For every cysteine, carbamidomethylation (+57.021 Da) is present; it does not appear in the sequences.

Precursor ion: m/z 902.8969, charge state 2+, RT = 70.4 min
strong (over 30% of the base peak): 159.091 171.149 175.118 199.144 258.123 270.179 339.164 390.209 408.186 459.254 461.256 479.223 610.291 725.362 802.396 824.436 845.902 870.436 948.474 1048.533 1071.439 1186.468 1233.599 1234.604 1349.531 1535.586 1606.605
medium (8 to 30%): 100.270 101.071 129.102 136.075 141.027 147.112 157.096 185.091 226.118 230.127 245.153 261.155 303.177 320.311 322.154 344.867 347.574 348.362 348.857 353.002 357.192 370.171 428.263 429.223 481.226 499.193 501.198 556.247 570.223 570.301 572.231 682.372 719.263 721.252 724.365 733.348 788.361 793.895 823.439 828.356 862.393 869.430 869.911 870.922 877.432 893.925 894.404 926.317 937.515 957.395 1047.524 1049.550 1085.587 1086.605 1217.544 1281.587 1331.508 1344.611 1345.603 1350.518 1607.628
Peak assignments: 175.118 = y1 | 303.177 = y2 | 390.209 = y3 | 610.291 = y5 | 828.356 = y6 | 957.395 = y7 | 1071.439 = y8 | 1186.468 = y9 | 1349.531 = y10 | 1535.586 = y11 | 199.144 = b2 | 270.179 = b3 | 1331.508 = y10-H2O | 171.149 = a2 | 357.192 = int. VAW | 101.071 = immonium Q | 136.075 = immonium Y | 159.091 = immonium W
Proposed peptides:
- VVAWYDNEW(diox)GYSQR	0.90
Calculated monoisotopic mass: 1803.7853 Da
Neutral mass: 1803.779 Da

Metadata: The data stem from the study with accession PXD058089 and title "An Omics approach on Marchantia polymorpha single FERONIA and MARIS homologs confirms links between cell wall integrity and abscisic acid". This sample is of Marchantia polymorpha origin. enzyme=trypsin. Instrument: Q Exactive Plus (fragmentation by HCD).